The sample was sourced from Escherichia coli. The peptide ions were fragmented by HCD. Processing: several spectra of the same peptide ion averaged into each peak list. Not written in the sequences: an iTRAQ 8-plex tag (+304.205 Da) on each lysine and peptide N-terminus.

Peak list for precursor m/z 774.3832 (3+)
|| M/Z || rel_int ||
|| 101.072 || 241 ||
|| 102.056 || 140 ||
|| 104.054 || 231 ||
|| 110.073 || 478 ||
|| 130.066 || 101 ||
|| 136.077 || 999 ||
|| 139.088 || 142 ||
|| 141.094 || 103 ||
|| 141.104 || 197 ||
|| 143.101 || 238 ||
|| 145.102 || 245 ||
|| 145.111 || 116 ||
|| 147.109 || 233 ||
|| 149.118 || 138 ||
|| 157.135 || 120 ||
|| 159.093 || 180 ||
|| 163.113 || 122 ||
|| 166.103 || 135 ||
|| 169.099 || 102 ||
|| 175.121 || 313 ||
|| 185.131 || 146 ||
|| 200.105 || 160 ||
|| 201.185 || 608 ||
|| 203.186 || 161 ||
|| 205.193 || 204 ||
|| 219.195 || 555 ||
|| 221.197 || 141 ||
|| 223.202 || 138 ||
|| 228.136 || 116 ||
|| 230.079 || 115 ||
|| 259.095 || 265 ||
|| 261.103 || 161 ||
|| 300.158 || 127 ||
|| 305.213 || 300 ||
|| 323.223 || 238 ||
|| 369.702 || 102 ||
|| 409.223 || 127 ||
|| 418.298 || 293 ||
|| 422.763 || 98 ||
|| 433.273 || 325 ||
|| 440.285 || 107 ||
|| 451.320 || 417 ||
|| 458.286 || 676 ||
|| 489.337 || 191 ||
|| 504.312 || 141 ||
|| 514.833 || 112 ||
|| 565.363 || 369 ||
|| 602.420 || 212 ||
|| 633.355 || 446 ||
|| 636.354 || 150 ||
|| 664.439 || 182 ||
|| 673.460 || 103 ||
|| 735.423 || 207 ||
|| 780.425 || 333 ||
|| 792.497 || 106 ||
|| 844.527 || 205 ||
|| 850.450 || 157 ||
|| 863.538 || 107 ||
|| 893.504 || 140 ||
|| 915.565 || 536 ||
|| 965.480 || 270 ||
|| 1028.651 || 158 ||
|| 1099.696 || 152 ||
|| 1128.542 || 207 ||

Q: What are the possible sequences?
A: QAEFLNDAYDDVNLYAR, 99%

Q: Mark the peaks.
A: 101.072 (Imm-Q), 102.056 (Imm-E), 136.077 (Imm-Y), 175.121 (y1), 305.213 (tag ion), 409.223 (y3), 433.273 (b1), 504.312 (b2), 633.355 (b3), 636.354 (y5), 735.423 (y6), 780.425 (b4), 850.450 (y7), 893.504 (b5), 965.480 (y8), 1128.542 (y9)

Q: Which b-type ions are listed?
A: b1, b2, b3, b4 and b5.

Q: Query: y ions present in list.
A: y1, y3, y5, y6, y7, y8 and y9.

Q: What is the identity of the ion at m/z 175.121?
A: The annotation at m/z 175.121 is y1, which stands for the last residue (R), charge 1+.